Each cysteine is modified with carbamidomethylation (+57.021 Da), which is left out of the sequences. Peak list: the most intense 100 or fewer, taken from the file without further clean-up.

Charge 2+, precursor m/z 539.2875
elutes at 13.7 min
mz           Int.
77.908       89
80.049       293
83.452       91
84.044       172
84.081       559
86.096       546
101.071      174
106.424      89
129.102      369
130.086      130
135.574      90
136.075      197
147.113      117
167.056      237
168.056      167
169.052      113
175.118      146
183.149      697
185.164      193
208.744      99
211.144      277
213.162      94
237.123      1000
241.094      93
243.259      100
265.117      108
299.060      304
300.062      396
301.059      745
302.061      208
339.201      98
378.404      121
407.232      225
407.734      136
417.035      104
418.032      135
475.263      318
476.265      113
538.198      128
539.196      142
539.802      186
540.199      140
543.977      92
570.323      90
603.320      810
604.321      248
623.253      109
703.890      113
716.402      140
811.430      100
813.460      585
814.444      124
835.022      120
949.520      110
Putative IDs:
* TYPIQGATAR | 0.99
Modifications: none; Molecular formula: C47H76N14O15; Share of listed intensity explained: 41%; Backbone bonds with an ion: 5 of 9; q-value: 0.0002; Order not shown by the fragments: T1-Y2, G6-A9
Fragment matches:
237.123: a2+
603.320: b5+
813.460: y8+
86.096: L/I immonium
475.263: b4+
604.321: b5+ M+1
407.232: y8++
136.075: Y immonium
101.071: Q immonium
84.044: Q-NH3 immonium
175.118: y1+
716.402: y7+
407.734: y8++ M+1
476.265: b4+ M+1
265.117: b2+
339.201: internal PIQ

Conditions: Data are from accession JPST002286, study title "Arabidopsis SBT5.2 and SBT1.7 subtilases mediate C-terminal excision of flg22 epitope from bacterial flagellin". Experimental condition: organism: Arabidopsis thaliana; strain: Columbia; material: native 2D gel piece of submerged culture medium; genotype: wild type; medium: B5 liquid medium with 1% sucrose; extract: in-gel Lys-C/trypsin digest. Peptides were produced with trypsin as the protease. Acquired on Q Exactive with HCD.